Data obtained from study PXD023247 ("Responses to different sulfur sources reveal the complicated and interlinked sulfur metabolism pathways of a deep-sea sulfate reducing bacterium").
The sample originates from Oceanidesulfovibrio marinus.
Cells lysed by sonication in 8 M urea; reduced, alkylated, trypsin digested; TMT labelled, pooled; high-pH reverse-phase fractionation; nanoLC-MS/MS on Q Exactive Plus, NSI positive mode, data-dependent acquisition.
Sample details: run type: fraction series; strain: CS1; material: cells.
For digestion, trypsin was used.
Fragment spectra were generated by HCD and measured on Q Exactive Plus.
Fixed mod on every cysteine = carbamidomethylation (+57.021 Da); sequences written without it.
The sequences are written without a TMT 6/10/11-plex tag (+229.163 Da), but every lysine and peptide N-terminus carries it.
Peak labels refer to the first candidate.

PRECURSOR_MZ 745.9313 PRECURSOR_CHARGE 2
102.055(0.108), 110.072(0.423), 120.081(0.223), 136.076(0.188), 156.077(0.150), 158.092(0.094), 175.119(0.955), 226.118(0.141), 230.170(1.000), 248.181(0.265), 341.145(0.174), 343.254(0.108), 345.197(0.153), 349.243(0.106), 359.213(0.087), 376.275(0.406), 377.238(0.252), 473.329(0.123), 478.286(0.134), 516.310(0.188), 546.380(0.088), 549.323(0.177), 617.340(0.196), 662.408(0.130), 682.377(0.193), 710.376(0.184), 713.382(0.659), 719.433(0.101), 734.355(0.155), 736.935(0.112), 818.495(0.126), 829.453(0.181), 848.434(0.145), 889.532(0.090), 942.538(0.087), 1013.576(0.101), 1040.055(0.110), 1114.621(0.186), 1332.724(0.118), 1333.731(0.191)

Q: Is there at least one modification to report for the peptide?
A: None.

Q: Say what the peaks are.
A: y1 = 175.119 | y9 = 829.453 | y10 = 942.538 | y11 = 1013.576 | y12 = 1114.621 | b1 = 377.238 | b2 = 478.286 | b3 = 549.323 | b4 = 662.408 | b5 = 719.433 | b6 = 818.495 | b7 = 889.532 | y1-17 = 158.092 | a1 = 349.243 | E immonium = 102.055 | F immonium = 120.081 | tag ion = 230.170

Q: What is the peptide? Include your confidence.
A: FTALGVAAGGLER
Certainty: confident